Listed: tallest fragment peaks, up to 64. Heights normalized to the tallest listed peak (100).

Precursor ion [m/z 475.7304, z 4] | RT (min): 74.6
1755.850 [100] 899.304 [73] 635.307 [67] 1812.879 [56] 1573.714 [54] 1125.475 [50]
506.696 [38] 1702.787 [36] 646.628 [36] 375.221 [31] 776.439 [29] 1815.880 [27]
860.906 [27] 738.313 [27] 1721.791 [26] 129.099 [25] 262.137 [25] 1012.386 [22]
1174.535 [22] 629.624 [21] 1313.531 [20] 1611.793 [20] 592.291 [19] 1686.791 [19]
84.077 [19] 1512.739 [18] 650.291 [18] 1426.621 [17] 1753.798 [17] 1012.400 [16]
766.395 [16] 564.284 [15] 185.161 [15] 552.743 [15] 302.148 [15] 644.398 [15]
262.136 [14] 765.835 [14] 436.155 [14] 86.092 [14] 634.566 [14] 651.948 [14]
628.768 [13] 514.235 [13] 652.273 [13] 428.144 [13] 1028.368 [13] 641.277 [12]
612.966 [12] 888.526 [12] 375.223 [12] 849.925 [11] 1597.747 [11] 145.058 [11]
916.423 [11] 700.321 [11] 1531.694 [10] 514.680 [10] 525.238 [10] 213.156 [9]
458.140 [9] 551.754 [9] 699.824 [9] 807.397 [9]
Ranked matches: {"SGGSVNETELIMGLVIDK + a calcium ion in place of two protons (+37.947 Da) (site open)": 0.90}
Protein match: Thermosome subunit alpha (CPM_1359, A0A1N5VEY8)
Protein positions: 203-220
Organism: Cuniculiplasma divulgatum
Labelled peaks: 262.137 -> y2; 375.223 -> y3; 644.398 -> y6; 849.925 -> y15^2+; 888.526 -> y8; 899.304 -> b9; 1012.386 -> b10; 1125.475 -> b11; 1313.531 -> b13; 1426.621 -> b14; 1512.739 -> y13; 1611.793 -> y14; 1753.798 -> b17; 1755.850 -> y16; 1812.879 -> y17

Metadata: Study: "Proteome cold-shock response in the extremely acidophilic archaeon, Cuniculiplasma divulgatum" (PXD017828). This sample is of Cuniculiplasma divulgatum origin. The digest was prepared with trypsin.